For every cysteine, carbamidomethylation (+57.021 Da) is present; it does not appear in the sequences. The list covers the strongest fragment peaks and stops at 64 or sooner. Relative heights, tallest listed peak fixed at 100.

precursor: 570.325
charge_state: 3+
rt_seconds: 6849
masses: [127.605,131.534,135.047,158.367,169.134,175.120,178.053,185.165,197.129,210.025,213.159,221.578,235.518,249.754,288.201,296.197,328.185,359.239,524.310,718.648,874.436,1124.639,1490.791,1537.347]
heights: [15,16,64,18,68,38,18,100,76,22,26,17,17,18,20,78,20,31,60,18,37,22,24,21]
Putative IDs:
1) VLPVVIDVGTNNEALR | 90%
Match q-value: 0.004; Species: Chlamydomonas reinhardtii
Annotated peaks: 175.120 -> y1; 185.165 -> a2; 213.159 -> b2; 288.201 -> y2; 296.197 -> internal PVV; 328.185 -> internal VID; 359.239 -> y3; 524.310 -> internal PVVID; 874.436 -> y8

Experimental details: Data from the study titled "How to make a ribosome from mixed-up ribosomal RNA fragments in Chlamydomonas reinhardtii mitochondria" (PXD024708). In terms of species, the sample is from Chlamydomonas reinhardtii. Proteins were subjected to digestion with trypsin. MS/MS acquired on Q Exactive.